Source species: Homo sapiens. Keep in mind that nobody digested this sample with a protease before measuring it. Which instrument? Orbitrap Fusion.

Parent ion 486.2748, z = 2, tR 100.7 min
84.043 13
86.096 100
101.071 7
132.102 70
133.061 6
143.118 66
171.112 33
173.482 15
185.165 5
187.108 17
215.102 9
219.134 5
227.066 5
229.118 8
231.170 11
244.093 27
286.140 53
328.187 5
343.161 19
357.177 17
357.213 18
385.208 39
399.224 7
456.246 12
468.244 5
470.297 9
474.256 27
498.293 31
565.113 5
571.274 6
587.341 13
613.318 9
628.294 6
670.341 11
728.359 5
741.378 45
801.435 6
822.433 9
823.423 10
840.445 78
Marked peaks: y1 +L at 132.102, y2 +V at 231.170, y4 +DQ at 474.256, y5 +I at 587.341, y7 +DV at 801.435, b2 +GL at 171.112, b3 +D at 286.140, b4 +V at 385.208, b5 +I at 498.293, b6 +D at 613.318, b7 +Q at 741.378, b8 +V at 840.445, y4-H2O at 456.246, b8-H2O at 822.433, b8-NH3 at 823.423, a2 at 143.118, a4 at 357.213, a5 at 470.297, internal DV-CO at 187.108, internal DV at 215.102, internal LD at 229.118, internal DQ at 244.093, internal LDV at 328.187, internal DQV at 343.161, internal IDQ at 357.177, immonium Q-NH3 at 84.043, immonium L/I at 86.096, immonium Q at 101.071
Likeliest peptide: GLDVIDQVL, 0.99
Calculated monoisotopic mass: 970.5335 Da; Mass error: +1.6 ppm; Matched intensity: 90%; Cleavages seen: 7 of 8; Observed mass: 970.535 Da